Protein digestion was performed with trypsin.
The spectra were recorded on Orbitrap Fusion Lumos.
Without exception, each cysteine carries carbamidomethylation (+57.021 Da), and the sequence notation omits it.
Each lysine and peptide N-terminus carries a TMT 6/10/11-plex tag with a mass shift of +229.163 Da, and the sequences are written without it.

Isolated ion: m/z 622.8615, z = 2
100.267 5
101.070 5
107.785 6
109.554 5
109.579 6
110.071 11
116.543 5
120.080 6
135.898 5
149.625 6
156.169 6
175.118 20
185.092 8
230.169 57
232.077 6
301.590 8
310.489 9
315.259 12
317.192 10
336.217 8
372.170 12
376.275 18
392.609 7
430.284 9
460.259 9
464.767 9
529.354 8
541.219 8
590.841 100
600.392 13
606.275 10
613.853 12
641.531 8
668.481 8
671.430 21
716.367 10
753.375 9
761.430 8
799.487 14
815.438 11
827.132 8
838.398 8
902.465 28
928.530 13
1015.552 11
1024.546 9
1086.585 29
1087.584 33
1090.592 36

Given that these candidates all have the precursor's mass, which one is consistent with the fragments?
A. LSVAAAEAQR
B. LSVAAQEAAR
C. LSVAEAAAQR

(B)
How many b and y ions does each candidate match? 8 for A, 11 for B and 7 for C.

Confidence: secure
Identified fragments: 101.070 (Q immonium), 175.118 (y1), 230.169 (intact tag), 315.259 (a1), 317.192 (y3), 430.284 (b2), 529.354 (b3), 600.392 (b4), 613.853 (parent-H2O++), 671.430 (b5), 716.367 (y7), 799.487 (b6), 815.438 (y8), 902.465 (y9), 928.530 (b7)